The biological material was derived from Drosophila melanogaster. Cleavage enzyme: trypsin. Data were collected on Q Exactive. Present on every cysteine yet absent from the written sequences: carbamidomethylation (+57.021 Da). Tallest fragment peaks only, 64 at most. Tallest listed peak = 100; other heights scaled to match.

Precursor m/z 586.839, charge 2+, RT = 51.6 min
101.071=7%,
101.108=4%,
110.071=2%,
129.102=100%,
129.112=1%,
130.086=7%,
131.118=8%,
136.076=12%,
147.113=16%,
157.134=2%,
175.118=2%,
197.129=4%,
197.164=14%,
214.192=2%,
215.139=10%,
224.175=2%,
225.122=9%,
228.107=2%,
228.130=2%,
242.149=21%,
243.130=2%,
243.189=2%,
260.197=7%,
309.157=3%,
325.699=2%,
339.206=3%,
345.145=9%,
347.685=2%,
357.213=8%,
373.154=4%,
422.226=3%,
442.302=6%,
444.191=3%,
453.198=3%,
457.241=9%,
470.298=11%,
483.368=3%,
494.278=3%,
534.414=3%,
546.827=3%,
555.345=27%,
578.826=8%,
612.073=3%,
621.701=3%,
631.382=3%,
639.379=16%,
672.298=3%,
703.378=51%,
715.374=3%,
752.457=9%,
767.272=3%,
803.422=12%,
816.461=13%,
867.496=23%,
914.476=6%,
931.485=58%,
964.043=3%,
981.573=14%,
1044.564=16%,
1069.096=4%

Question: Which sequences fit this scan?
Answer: KIDLPM[Oxidation]QALK
Estimated confidence: 99%

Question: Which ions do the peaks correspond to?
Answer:
imm(Q): 101.071
a1: 101.108
y1-H2O: 129.102
y1-NH3: 130.086
y1: 147.113
a2: 214.192
b2-H2O: 224.175
y2: 260.197
b3-H2O: 339.206
b3: 357.213
internal-PM[Oxidation]Q: 373.154
a4: 442.302
internal-PM[Oxidation]QA: 444.191
b8 2+: 457.241
b4: 470.298
y6-CH4SO: 639.379
y6: 703.378
y7: 816.461
y8-CH4SO: 867.496
y8-NH3: 914.476
y8: 931.485
y9: 1044.564

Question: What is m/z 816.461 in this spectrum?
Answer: You are looking at y7 at m/z 816.461, which corresponds to the last 7 residues (LPMQALK), charge 1+.

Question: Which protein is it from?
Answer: Male fertility factor kl3 (kl-3, A8Y5B7), residues 634 to 643.